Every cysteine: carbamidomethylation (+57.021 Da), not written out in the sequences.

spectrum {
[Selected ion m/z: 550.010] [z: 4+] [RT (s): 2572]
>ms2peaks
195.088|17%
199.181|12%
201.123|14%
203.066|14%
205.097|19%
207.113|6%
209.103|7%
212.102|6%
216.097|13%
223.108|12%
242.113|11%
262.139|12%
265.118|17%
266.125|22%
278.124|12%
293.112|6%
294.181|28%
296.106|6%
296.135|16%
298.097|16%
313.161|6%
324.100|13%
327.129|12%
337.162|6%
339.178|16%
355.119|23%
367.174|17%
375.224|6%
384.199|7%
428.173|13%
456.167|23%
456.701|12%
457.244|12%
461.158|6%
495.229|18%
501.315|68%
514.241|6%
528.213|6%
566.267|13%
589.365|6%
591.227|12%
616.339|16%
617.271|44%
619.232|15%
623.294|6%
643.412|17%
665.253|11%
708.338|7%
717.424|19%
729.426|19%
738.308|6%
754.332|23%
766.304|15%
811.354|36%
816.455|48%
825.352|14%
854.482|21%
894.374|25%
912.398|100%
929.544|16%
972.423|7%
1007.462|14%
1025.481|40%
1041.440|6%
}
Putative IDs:
* FGTAHQAGSDSLLTGHCYFK: high, 99%
Formula: C97H141N27O30S; Explained intensity: 43%; Backbone bonds with an ion: 10 of 19; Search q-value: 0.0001; Observed mass: 2196.011 Da; Order not fixed by the main ion series: F1-G2, T3-H5, Q6-D10, S11-L12, F19-K20
Annotation:
m/z 205.10: b(2)
m/z 216.10: int. AGS
m/z 278.12: int. TGH-H2O
m/z 294.18: y(2)
m/z 296.14: int. TGH
m/z 337.16: int. AHQ
m/z 355.12: int. GHC
m/z 367.17: int. GTAH
m/z 456.17: int. TGHC
m/z 456.70: y(7)²⁺
m/z 457.24: y(3)
m/z 461.16: int. HCY
m/z 514.24: b(5)
m/z 617.27: y(4)
m/z 754.33: y(5)
m/z 811.35: y(6)
m/z 912.40: y(7)
m/z 972.42: b(10)
m/z 1007.46: y(8)-H2O
m/z 1025.48: y(8)
m/z 1041.44: b(11)-H2O

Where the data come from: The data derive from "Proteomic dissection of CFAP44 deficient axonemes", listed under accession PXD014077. Organism of origin: Leishmania mexicana MHOM/GT/2001/U1103. Digestion enzyme: trypsin. Fragmentation: HCD; instrument: Q Exactive.